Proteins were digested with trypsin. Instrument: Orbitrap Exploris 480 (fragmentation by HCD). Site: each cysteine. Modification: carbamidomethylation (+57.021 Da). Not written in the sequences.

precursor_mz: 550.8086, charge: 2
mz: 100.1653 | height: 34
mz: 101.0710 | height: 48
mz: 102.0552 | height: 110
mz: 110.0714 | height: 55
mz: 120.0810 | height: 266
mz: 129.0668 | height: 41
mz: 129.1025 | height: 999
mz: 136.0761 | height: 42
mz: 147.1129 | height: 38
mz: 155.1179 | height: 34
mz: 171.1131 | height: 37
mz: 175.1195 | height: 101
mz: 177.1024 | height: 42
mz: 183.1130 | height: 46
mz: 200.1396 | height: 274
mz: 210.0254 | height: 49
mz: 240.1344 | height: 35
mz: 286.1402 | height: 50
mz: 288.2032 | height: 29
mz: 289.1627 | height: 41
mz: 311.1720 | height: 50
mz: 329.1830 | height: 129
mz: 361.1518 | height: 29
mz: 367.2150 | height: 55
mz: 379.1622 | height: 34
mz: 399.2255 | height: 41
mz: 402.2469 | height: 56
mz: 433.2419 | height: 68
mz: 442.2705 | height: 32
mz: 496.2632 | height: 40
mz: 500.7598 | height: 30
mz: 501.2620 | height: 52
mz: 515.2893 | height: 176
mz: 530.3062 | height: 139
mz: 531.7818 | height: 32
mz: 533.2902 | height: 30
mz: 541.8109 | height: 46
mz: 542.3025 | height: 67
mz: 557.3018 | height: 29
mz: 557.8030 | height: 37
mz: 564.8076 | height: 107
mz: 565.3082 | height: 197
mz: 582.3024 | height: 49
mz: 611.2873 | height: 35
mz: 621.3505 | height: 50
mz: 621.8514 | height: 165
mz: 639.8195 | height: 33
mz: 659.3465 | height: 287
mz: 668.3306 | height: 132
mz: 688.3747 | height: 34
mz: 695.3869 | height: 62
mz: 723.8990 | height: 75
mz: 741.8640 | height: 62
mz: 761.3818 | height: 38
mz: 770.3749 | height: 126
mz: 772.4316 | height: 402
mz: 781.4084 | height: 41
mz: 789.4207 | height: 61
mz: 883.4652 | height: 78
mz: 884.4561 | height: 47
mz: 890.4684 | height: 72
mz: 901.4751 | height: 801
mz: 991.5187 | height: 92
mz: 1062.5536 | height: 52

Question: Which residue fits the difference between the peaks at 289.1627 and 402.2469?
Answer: Gap 113.0842: leucine or isoleucine (L/I), residue mass 113.0841.

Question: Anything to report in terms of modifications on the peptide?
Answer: The answer is no.

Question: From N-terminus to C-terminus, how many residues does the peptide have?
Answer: A total of 9 residues.

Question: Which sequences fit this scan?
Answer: AKELEQLNR (confidence 0.99)

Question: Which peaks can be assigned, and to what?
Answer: y1 at 175.1195, y2 at 289.1627, y3 at 402.2469, y4 at 530.3062, y5 at 659.3465, y6 at 772.4316, y7 at 901.4751, y8²⁺ at 515.2893, b2 at 200.1396, b3 at 329.1830, b4 at 442.2705, y7-H2O at 883.4652, y7-NH3 at 884.4561, b2-NH3 at 183.1130, b3-H2O at 311.1720, Q immonium at 101.0710, E immonium at 102.0552

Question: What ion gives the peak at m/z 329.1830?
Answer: The ion observed at m/z 329.1830 is b3. It represents the first 3 residues (AKE), charge 1+.

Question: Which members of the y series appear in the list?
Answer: y1, y2, y3, y4, y5, y6, y7 and y8.

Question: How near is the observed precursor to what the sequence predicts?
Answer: The error is +3.7 ppm relative to the theoretical m/z of 550.8066.

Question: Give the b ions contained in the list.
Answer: b2, b3 and b4.